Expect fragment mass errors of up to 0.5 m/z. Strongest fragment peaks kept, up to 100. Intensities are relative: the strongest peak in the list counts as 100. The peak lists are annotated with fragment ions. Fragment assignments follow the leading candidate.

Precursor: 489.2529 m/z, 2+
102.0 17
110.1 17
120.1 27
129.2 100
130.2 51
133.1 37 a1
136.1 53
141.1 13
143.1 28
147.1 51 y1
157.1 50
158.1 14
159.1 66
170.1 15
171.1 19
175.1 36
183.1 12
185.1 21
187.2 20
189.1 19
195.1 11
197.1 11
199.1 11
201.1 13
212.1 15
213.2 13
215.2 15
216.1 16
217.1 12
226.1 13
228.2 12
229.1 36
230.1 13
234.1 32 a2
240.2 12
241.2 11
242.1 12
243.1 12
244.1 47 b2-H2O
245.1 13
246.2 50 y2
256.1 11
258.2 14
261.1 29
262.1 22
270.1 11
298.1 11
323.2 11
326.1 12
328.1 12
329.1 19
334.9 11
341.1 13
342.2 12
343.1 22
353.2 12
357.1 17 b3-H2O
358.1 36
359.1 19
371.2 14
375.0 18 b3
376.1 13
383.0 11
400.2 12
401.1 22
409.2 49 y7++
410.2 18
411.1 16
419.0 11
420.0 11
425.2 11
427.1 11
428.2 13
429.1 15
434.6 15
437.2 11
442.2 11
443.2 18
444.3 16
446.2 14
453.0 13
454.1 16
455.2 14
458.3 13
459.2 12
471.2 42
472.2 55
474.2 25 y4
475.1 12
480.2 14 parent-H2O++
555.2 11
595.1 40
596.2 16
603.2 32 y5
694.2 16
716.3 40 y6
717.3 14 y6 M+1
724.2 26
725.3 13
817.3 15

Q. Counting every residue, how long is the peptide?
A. Length: 8 residues.

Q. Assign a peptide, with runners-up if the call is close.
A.
1. C[+57.0215]TIEDLVK | very strong

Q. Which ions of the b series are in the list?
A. b3.